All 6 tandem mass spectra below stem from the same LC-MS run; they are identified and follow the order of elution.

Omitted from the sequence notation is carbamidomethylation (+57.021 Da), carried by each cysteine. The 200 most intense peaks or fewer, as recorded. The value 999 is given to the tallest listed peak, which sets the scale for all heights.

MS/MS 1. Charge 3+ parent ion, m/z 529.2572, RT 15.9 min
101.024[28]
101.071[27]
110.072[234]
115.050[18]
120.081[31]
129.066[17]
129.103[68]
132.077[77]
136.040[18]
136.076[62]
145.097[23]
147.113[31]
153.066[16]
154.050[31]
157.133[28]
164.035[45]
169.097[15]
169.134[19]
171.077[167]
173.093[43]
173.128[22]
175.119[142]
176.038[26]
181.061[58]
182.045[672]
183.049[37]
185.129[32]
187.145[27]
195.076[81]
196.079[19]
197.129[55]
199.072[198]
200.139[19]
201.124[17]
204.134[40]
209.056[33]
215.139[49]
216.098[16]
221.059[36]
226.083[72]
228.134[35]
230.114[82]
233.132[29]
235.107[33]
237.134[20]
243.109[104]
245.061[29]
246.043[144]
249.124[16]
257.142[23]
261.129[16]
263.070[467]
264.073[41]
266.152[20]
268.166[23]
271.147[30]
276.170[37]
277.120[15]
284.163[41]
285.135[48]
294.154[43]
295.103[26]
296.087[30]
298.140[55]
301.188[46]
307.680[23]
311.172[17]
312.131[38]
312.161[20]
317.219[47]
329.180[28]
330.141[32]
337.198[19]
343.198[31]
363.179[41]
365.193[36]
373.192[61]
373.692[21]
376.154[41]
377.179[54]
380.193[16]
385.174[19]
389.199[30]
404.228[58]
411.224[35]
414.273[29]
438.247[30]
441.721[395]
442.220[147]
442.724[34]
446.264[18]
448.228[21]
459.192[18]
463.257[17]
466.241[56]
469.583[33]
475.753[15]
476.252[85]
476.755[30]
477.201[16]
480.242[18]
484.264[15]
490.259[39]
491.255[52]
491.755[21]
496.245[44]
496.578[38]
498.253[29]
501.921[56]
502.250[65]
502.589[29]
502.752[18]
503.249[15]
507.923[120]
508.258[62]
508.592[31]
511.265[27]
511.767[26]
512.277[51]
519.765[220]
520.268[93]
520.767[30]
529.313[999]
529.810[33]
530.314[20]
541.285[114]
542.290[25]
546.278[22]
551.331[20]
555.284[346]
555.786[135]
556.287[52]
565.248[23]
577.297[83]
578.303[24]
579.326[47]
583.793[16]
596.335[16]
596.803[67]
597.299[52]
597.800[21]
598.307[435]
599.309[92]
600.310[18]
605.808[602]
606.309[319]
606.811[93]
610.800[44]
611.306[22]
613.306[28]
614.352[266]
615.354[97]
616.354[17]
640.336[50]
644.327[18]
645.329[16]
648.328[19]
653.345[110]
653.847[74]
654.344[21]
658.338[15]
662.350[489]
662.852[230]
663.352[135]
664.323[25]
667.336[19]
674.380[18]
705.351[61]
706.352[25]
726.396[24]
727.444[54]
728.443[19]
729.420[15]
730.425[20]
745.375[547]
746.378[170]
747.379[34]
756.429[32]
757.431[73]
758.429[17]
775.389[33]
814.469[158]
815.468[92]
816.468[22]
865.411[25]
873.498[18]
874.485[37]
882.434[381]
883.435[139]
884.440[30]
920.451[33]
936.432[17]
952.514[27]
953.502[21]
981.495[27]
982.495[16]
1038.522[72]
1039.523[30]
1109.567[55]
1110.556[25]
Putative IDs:
- DM(ox)LTAGVHFGHQTR: 99%
Protein's organism: Vibrio cholerae
Observed mass: 1584.750 Da
Marked peaks: imm Q at 101.071; imm H at 110.072; imm F at 120.081; int. AG at 129.066; int. TA-CO at 145.097; int. TA at 173.093; y1 at 175.119; int. LT-CO at 187.145; int. LT-H2O at 197.129; b2-CH4SO at 199.072; int. LT at 215.139; int. AGV at 228.134; int. QT at 230.114; int. M(ox)L-CO at 233.132; int. VH at 237.134; b2-H2O at 245.061; int. HF-CO at 257.142; int. M(ox)L at 261.129; b2 at 263.070; b2 M+1 at 264.073; y4++ at 271.147; y2 at 276.170; int. HF at 285.135; int. GVH at 294.154; int. TAGV at 329.180; int. LTAG at 343.198; int. AGVH at 365.193; y6++ at 373.192; y6++ M+1 at 373.692; b3 at 376.154; y3 at 404.228; y7++ at 441.721; y7++ M+1 at 442.220; y7++ M+2 at 442.724; b4-H2O at 459.192; b4 at 477.201; y8++ at 491.255; y8++ M+1 at 491.755; p-CH4SO+++ at 507.923; p-CH4SO+++ M+1 at 508.258; p-CH4SO+++ M+2 at 508.592; y9++ at 519.765; y9++ M+1 at 520.268; y9++ M+2 at 520.767; y4 at 541.285; y4 M+1 at 542.290; y10-H2O++ at 546.278; y10++ at 555.284; y10++ M+1 at 555.786; y10++ M+2 at 556.287; y11-H2O++ at 596.803; y11-H2O++ M+1 at 597.299; y11-H2O++ M+2 at 597.800; y5 at 598.307; y5 M+1 at 599.309; y5 M+2 at 600.310; y11++ at 605.808; y11++ M+1 at 606.309; y11++ M+2 at 606.811; y12-H2O++ at 653.345; y12-H2O++ M+1 at 653.847; y12-H2O++ M+2 at 654.344; y12++ at 662.350; y12++ M+1 at 662.852; y12++ M+2 at 663.352; y6 at 745.375; y6 M+1 at 746.378; y6 M+2 at 747.379; y7-NH3 at 865.411; y7 at 882.434; y7 M+1 at 883.435; y7 M+2 at 884.440; y8 at 981.495; y8 M+1 at 982.495; y9 at 1038.522; y9 M+1 at 1039.523; y10 at 1109.567

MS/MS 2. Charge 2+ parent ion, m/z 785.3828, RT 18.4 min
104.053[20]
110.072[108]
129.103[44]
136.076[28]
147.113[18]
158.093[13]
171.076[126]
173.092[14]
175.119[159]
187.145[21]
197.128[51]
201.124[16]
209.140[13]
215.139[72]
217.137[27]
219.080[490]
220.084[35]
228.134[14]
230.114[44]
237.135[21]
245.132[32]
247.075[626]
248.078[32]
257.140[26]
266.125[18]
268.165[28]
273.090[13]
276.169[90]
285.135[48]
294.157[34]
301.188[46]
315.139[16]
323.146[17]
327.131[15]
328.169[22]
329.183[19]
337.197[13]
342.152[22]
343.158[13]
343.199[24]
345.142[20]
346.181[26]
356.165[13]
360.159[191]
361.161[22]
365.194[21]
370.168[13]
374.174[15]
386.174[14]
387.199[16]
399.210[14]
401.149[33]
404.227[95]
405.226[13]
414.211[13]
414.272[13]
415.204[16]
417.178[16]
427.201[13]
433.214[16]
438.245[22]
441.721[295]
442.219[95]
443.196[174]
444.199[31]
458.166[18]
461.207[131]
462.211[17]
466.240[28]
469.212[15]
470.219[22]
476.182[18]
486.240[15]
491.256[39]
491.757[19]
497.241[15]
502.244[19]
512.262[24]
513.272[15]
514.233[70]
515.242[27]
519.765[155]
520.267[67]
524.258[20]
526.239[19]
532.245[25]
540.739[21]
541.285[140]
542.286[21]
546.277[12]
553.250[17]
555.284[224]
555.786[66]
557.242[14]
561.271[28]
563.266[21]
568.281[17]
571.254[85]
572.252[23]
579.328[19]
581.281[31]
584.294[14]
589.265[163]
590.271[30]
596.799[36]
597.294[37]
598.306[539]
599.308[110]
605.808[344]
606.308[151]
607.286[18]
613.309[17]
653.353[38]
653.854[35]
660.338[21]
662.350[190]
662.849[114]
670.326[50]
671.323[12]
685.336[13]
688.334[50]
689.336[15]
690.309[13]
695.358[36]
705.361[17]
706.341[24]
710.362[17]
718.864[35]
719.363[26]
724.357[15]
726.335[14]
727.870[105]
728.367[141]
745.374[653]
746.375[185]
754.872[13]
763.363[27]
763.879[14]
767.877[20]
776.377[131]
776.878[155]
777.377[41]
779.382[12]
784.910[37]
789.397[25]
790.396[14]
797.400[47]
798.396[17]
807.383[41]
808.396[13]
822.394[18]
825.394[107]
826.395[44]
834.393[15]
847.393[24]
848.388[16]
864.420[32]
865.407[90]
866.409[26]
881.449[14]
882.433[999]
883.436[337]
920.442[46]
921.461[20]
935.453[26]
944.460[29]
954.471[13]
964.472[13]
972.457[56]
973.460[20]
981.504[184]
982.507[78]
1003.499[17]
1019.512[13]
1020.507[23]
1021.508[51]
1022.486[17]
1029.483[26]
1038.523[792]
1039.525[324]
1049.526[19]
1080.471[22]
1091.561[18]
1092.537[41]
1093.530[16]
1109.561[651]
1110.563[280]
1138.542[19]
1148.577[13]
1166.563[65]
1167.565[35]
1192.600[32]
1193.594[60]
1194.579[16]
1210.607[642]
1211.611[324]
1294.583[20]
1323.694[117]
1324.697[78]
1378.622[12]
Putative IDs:
- DMLTAGVHFGHQTR: 99%
Protein's organism: Vibrio cholerae
Observed mass: 1568.751 Da
Marked peaks: imm M at 104.053; imm H at 110.072; y1-NH3 at 158.093; int. TA at 173.092; y1 at 175.119; int. LT-CO at 187.145; int. LT-H2O at 197.128; int. VH-CO at 209.140; int. LT at 215.139; int. ML-CO at 217.137; a2 at 219.080; a2 M+1 at 220.084; int. AGV at 228.134; int. QT at 230.114; int. VH at 237.135; int. ML at 245.132; b2 at 247.075; b2 M+1 at 248.078; int. HF-CO at 257.140; int. HQ at 266.125; y2 at 276.169; int. HF at 285.135; int. GVH at 294.157; int. GHQ at 323.146; int. MLT-H2O at 328.169; int. TAGV at 329.183; b3-H2O at 342.152; int. LTAG at 343.199; int. MLT at 346.181; b3 at 360.159; b3 M+1 at 361.161; int. AGVH at 365.194; y3-NH3 at 387.199; y3 at 404.227; a4 at 433.214; y7++ at 441.721; y7++ M+1 at 442.219; b4-H2O at 443.196; b4-H2O M+1 at 444.199; b4 at 461.207; b4 M+1 at 462.211; int. FGHQ at 470.219; y8++ at 491.256; y8++ M+1 at 491.757; b5-H2O at 514.233; b10++ at 515.242; y9++ at 519.765; y9++ M+1 at 520.267; y4-NH3 at 524.258; b5 at 532.245; y4 at 541.285; y4 M+1 at 542.286; y10-H2O++ at 546.277; y10++ at 555.284; y10++ M+1 at 555.786; a6 at 561.271; b6-H2O at 571.254; b6-H2O M+1 at 572.252; y5-NH3 at 581.281; b6 at 589.265; b6 M+1 at 590.271; y11-H2O++ at 596.799; y11-NH3++ at 597.294; y5 at 598.306; y5 M+1 at 599.308; y11++ at 605.808; y11++ M+1 at 606.308; a7 at 660.338; y12++ at 662.350; y12++ M+1 at 662.849; b7-H2O at 670.326; b7-H2O M+1 at 671.323; b7 at 688.334; b7 M+1 at 689.336; y13-H2O++ at 718.864; y13-H2O++ M+1 at 719.363; y13++ at 727.870; y13++ M+1 at 728.367; y6 at 745.374; y6 M+1 at 746.375; p-H2O++ at 776.377; p-NH3++ at 776.878; p-NH3++ M+1 at 777.377; a8 at 797.400; b8-H2O at 807.383; b8 at 825.394; b8 M+1 at 826.395; y7-H2O at 864.420; y7-NH3 at 865.407; y7-NH3 M+1 at 866.409; y7 at 882.433; y7 M+1 at 883.436; a9 at 944.460; y8-NH3 at 964.472; b9 at 972.457; b9 M+1 at 973.460; y8 at 981.504; y8 M+1 at 982.507; y9-H2O at 1020.507; b10 at 1029.483; y9 at 1038.523; y9 M+1 at 1039.525; y10-NH3 at 1092.537; y10 at 1109.561; y10 M+1 at 1110.563; y11-H2O at 1192.600; y11 at 1210.607; y11 M+1 at 1211.611; y12 at 1323.694; y12 M+1 at 1324.697; b13-NH3 at 1378.622

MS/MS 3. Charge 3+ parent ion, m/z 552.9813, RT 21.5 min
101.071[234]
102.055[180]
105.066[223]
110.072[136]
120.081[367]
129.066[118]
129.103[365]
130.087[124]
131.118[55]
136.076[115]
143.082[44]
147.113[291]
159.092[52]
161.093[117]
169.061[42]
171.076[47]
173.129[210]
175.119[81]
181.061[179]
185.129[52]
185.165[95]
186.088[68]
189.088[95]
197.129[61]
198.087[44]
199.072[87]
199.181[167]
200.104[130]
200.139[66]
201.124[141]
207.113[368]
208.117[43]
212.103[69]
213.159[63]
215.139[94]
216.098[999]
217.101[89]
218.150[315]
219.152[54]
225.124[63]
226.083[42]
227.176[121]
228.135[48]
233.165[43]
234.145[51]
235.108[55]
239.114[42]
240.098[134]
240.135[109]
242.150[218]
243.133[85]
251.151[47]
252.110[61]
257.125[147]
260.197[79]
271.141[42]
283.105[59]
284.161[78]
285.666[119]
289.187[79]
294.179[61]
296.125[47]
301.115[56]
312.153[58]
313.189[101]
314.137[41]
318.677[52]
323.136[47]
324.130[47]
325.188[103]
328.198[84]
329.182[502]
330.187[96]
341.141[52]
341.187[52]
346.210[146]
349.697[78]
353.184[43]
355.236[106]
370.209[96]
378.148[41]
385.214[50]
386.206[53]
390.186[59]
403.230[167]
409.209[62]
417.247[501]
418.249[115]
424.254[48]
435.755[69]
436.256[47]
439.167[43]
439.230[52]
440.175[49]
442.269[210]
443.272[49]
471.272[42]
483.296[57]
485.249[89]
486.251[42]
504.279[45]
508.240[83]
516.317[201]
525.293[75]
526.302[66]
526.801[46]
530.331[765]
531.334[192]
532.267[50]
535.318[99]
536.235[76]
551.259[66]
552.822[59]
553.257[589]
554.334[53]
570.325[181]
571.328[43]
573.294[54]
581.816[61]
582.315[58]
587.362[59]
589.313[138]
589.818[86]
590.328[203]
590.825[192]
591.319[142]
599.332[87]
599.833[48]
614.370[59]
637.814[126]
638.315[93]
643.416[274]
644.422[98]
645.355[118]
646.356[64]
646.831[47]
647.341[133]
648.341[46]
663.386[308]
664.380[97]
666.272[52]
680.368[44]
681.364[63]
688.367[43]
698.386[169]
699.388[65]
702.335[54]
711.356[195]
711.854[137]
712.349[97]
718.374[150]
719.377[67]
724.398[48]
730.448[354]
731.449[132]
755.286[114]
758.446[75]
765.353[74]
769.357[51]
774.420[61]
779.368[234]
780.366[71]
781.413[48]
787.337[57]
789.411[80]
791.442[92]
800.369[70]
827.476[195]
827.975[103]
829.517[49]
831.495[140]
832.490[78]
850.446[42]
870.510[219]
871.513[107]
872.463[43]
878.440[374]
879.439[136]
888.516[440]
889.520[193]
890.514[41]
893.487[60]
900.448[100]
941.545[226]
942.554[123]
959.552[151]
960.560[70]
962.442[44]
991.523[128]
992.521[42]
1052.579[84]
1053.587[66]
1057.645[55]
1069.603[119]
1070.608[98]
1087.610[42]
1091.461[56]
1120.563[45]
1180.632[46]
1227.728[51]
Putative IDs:
- SQILQQAGTSILAQAK: 99%
Protein's organism: Vibrio cholerae
Observed mass: 1655.922 Da
Marked peaks: imm Q at 101.071; int. AG at 129.066; y1-H2O at 129.103; y1-NH3 at 130.087; y1 at 147.113; int. TS-CO at 161.093; int. TS-H2O at 171.076; int. LA at 185.129; int. TS at 189.088; b2-H2O at 198.087; b2-NH3 at 199.072; int. IL-CO at 199.181; int. QA at 200.104; y2-H2O at 200.139; y2-NH3 at 201.124; b2 at 216.098; b2 M+1 at 217.101; y2 at 218.150; y2 M+1 at 219.152; int. IL at 227.176; int. QI at 242.150; int. QQ at 257.125; int. AQA at 271.141; b3-NH3 at 312.153; int. LAQ at 313.189; y3-H2O at 328.198; b3 at 329.182; b3 M+1 at 330.187; y3 at 346.210; int. QIL at 355.236; int. LQQ at 370.209; y4 at 417.247; y4 M+1 at 418.249; b4-H2O at 424.254; y9-H2O++ at 435.755; y9-H2O++ M+1 at 436.256; b4 at 442.269; b4 M+1 at 443.272; y10-H2O++ at 471.272; int. QILQ at 483.296; y5 at 530.331; y5 M+1 at 531.334; b5 at 570.325; b5 M+1 at 571.328; y12-H2O++ at 599.332; y12-H2O++ M+1 at 599.833; y6 at 643.416; y6 M+1 at 644.422; b6-H2O at 680.368; b6-NH3 at 681.364; b6 at 698.386; b6 M+1 at 699.388; y7 at 730.448; y7 M+1 at 731.449; y8 at 831.495; y9-H2O at 870.510; y9-H2O M+1 at 871.513; y9 at 888.516; y9 M+1 at 889.520; y10-H2O at 941.545; y10-H2O M+1 at 942.554; y10 at 959.552; y10 M+1 at 960.560; y11-H2O at 1069.603; y11-H2O M+1 at 1070.608; y11 at 1087.610

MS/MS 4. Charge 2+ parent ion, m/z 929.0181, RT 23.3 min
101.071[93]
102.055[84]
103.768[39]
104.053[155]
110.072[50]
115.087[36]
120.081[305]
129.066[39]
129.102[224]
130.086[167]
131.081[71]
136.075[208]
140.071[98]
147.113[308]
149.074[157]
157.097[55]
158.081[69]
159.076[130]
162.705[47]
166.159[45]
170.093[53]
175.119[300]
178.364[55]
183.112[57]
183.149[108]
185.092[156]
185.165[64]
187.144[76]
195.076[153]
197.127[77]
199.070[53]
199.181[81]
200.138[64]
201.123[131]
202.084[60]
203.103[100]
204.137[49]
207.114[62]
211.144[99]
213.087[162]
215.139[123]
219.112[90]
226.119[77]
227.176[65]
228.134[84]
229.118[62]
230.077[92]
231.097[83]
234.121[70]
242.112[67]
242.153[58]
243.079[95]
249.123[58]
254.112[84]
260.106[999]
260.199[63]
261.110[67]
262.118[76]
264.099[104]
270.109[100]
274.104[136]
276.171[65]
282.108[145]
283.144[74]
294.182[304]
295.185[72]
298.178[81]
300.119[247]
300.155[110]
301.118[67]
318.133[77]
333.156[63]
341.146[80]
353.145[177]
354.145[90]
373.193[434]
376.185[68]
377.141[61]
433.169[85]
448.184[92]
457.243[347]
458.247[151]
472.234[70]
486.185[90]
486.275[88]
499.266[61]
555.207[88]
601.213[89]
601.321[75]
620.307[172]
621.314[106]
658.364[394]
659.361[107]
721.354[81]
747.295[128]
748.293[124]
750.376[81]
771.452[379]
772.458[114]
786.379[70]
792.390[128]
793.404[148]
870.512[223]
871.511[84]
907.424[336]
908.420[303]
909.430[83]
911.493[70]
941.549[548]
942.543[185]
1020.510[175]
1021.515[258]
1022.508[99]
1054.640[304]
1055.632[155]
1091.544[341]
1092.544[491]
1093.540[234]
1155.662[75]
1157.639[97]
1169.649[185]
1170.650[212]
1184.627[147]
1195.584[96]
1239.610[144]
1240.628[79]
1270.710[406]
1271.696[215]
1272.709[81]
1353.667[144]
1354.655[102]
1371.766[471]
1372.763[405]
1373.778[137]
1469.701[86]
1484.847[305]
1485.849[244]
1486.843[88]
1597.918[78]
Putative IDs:
- MQILTTDIAVIGAGGAGLR: 99%
Protein's organism: Vibrio cholerae
Observed mass: 1856.022 Da
Marked peaks: imm Q at 101.071; imm M at 104.053; y1 at 175.119; b2-NH3 at 243.079; b2 at 260.106; b2 M+1 at 261.110; int. DIA at 300.155; b3 at 373.193; b4 at 486.275; y8 at 658.364; y9 at 771.452; y9 M+1 at 772.458; b7-NH3 at 786.379; y10 at 870.512; y10 M+1 at 871.511; y11 at 941.549; y12 at 1054.640; y13 at 1169.649; y13 M+1 at 1170.650; y14 at 1270.710; y15 at 1371.766; y15 M+1 at 1372.763; y15 M+2 at 1373.778; y16 at 1484.847; y16 M+1 at 1485.849; y16 M+2 at 1486.843; y17 at 1597.918

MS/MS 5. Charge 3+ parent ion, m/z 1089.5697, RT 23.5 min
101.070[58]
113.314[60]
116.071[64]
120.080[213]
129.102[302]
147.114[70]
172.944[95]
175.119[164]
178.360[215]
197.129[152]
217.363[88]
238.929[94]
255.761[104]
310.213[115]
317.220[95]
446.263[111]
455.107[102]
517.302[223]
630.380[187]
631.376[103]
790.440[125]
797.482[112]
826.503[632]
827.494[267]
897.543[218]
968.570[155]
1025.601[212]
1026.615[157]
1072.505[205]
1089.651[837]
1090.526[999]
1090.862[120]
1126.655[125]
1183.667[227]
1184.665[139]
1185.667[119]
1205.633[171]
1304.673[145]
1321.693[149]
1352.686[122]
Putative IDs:
- IKEFLTGADMVFIAAGM(ox)GGGTGTGAAPVIAEVAK: 90%
Protein's organism: Vibrio cholerae
Observed mass: 3265.687 Da
Marked peaks: imm F at 120.080; y1-H2O at 129.102; y1 at 147.114; int. PV at 197.129; int. PVI at 310.213; y3 at 317.220; y4 at 446.263; y5 at 517.302; y6 at 630.380; y8 at 826.503; y9 at 897.543; y10 at 968.570; y11 at 1025.601; y12 at 1126.655; y13 at 1183.667; y13 M+1 at 1184.665; y13 M+2 at 1185.667; b11 at 1205.633; b12 at 1352.686

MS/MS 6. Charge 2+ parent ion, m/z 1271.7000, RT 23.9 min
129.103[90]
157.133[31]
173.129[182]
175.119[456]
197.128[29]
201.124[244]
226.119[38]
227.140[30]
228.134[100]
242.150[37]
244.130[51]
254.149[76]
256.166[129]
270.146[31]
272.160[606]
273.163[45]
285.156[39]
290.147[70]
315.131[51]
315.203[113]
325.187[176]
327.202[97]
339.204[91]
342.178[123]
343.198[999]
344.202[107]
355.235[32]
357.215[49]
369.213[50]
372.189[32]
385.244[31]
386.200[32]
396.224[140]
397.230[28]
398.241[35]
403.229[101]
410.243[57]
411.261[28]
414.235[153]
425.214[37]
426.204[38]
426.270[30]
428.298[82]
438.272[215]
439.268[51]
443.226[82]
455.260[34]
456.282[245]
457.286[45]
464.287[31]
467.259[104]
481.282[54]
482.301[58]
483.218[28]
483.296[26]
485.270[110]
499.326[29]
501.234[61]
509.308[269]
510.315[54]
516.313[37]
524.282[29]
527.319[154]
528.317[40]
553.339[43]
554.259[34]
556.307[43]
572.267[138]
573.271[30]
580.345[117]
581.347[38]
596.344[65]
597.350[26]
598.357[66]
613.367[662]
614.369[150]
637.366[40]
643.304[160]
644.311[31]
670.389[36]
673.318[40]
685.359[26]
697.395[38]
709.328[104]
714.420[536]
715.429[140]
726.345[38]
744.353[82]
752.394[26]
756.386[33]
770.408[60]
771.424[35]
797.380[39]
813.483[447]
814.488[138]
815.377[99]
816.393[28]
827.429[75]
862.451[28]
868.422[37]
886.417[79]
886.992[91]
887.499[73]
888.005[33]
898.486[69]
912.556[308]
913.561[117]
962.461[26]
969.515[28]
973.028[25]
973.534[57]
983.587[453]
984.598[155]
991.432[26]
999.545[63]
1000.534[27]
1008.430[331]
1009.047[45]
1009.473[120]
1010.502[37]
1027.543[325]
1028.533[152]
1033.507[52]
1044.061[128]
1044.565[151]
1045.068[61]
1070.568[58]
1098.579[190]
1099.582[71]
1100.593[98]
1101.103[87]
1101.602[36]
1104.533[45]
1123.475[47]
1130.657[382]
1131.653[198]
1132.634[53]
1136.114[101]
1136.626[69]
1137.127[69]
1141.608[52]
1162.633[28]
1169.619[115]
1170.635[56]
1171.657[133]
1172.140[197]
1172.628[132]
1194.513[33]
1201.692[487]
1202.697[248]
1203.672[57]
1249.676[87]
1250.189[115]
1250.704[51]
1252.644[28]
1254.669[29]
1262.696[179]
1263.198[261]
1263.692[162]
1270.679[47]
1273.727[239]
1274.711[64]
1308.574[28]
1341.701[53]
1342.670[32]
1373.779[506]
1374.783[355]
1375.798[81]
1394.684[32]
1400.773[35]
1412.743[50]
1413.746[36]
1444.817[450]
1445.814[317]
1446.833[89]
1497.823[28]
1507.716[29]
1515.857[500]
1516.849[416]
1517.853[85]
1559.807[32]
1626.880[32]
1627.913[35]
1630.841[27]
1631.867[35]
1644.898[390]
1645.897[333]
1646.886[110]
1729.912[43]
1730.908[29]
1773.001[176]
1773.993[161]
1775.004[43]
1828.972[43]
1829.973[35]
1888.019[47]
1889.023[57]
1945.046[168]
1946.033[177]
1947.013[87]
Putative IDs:
- TVAAIAAGDKEAATAAFAVVTPILDR: 99%
Protein's organism: Vibrio cholerae
Observed mass: 2541.385 Da
Marked peaks: a2 at 173.129; y1 at 175.119; b2 at 201.124; int. VAA at 242.150; int. DK at 244.130; b3-H2O at 254.149; int. AAI at 256.166; b3 at 272.160; b3 M+1 at 273.163; y2 at 290.147; int. AAGD at 315.131; a4 at 315.203; b4-H2O at 325.187; int. AAIA at 327.202; b4 at 343.198; b4 M+1 at 344.202; int. VAAI at 355.235; int. AGDK at 372.189; y3-NH3 at 386.200; y3 at 403.229; int. VTPI at 411.261; b5-H2O at 438.272; b5 at 456.282; b5 M+1 at 457.286; a6 at 499.326; b6-H2O at 509.308; b6-H2O M+1 at 510.315; y4 at 516.313; b6 at 527.319; b7-H2O at 580.345; b7-H2O M+1 at 581.347; y5-NH3 at 596.344; y5-NH3 M+1 at 597.350; b7 at 598.357; y5 at 613.367; y5 M+1 at 614.369; b8-H2O at 637.366; y6-NH3 at 697.395; y6 at 714.420; y6 M+1 at 715.429; b9-H2O at 752.394; b9 at 770.408; y7 at 813.483; y7 M+1 at 814.488; y17++ at 886.992; y17++ M+1 at 887.499; y17++ M+2 at 888.005; y8 at 912.556; y8 M+1 at 913.561; y19++ at 973.028; y19++ M+1 at 973.534; y9 at 983.587; y9 M+1 at 984.598; y20-H2O++ at 999.545; b11 at 1027.543; y21++ at 1044.061; y21++ M+1 at 1044.565; y21++ M+2 at 1045.068; b12 at 1098.579; b12 M+1 at 1099.582; y22++ at 1100.593; y22++ M+1 at 1101.103; y22++ M+2 at 1101.602; y10 at 1130.657; y10 M+1 at 1131.653; y23++ at 1136.114; y24-H2O++ at 1162.633; b13 at 1169.619; y11 at 1201.692; y11 M+1 at 1202.697; b14-H2O at 1252.644; p-H2O++ at 1262.696; p-H2O++ M+1 at 1263.198; p-H2O++ M+2 at 1263.692; b15 at 1341.701; y13 at 1373.779; y13 M+1 at 1374.783; b16 at 1412.743; b16 M+1 at 1413.746; y14 at 1444.817; y14 M+1 at 1445.814; y15 at 1515.857; y15 M+1 at 1516.849; y15 M+2 at 1517.853; b17 at 1559.807; y16-H2O at 1626.880; b18 at 1630.841; y16 at 1644.898; y16 M+1 at 1645.897; b19 at 1729.912; b19 M+1 at 1730.908; y17 at 1773.001; y17 M+1 at 1773.993; y17 M+2 at 1775.004; b20 at 1828.972; b20 M+1 at 1829.973; y18 at 1888.019; y18 M+1 at 1889.023; y19 at 1945.046; y19 M+1 at 1946.033

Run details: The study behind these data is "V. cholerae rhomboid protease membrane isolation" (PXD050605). The sample was obtained from Vibrio cholerae O1 biovar El Tor str. N16961. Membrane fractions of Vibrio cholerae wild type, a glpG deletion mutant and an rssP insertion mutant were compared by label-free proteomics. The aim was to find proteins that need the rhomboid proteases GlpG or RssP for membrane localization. Sample conditions: strain: N16961; material: membrane fraction; fraction: gel band 10. Proteolysis: trypsin. The instrument in this experiment was Orbitrap Fusion Lumos.